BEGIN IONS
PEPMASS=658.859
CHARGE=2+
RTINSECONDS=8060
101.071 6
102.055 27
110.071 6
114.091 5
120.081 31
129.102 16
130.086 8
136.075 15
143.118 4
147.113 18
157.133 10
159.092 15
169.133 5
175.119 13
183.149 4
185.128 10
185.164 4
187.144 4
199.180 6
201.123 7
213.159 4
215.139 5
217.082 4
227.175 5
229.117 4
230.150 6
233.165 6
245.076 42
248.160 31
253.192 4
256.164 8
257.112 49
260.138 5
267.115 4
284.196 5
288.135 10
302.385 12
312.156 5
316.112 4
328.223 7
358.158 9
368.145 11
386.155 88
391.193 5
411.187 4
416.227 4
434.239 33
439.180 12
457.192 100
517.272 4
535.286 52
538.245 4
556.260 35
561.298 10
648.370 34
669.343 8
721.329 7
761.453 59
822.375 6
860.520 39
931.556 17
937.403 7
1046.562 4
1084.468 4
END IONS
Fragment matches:
| m/z | ion |
|---|---|
| 147.113 | y1+ |
| 248.160 | y2+ |
| 434.239 | y3+ |
| 535.286 | y4+ |
| 648.370 | y5+ |
| 761.453 | y6+ |
| 860.520 | y7+ |
| 931.556 | y8+ |
| 257.112 | b2+ |
| 386.155 | b3+ |
| 457.192 | b4+ |
| 556.260 | b5+ |
| 669.343 | b6+ |
| 129.102 | y1-H2O+ |
| 130.086 | y1-NH3+ |
| 230.150 | y2-H2O+ |
| 416.227 | y3-H2O+ |
| 517.272 | y4-H2O+ |
| 368.145 | b3-H2O+ |
| 439.180 | b4-H2O+ |
| 538.245 | b5-H2O+ |
| 114.091 | a1+ |
| 229.117 | a2+ |
| 358.158 | a3+ |
| 185.164 | int(VL-CO) |
| 187.144 | int(IT-CO) |
| 199.180 | int(LI-CO) |
| 213.159 | int(VL) |
| 215.139 | int(IT) |
| 217.082 | int(DE-CO) |
| 227.175 | int(LI) |
| 245.076 | int(DE) |
| 260.138 | int(TW-CO) |
| 284.196 | int(AVL) |
| 288.135 | int(TW) |
| 316.112 | int(DEA) |
| 328.223 | int(LIT) |
| 102.055 | imm E |
| 159.092 | imm W |
Proposed sequence: [+27.9949]-IDEAVLITWTK
Match confidence: 0.85
Modifications: formylation on the N-terminus
Explained intensity: 80%
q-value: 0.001
Measured neutral mass: 1315.703 Da

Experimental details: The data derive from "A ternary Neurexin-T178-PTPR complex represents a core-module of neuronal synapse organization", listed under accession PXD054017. Species in the dataset: Mus musculus and Rattus norvegicus. Proteolysis was carried out with trypsin. Peptide fragmentation: HCD.